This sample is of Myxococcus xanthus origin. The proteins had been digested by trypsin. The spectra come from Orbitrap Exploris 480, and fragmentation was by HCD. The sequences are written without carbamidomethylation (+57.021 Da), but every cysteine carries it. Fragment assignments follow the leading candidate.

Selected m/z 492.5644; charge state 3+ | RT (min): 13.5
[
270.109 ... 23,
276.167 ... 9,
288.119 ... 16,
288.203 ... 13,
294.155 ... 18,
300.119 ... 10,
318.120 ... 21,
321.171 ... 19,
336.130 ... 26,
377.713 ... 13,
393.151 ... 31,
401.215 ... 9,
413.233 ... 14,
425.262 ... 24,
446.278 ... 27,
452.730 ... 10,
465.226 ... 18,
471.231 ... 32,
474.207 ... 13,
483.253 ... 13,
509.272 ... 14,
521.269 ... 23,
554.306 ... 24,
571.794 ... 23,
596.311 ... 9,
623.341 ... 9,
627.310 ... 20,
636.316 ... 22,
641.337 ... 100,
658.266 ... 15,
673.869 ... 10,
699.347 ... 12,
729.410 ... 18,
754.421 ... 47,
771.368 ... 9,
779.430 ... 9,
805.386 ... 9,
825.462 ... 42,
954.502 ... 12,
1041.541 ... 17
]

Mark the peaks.
b3-CH4SO = 270.109, int(SEA) = 288.119, y2 = 288.203, y5++ = 321.171, y6++ = 377.713, y7++ = 413.233, y3 = 425.262, precursor-CH4SO+++ = 471.231, y9++ = 521.269, y4 = 554.306, y10++ = 571.794, y11-H2O++ = 627.310, y11++ = 636.316, y5 = 641.337, b7-CH4SO = 658.266, y6 = 754.421, y7 = 825.462, y8 = 954.502, y9 = 1041.541

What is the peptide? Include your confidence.
GM[Oxidation]ETSEALSEHIR
Probability correct: 99%
Alternative assignments: none close

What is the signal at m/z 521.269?
The ion at m/z 521.269 is y9++, corresponding to the last 9 residues (SEALSEHIR), charge 2+.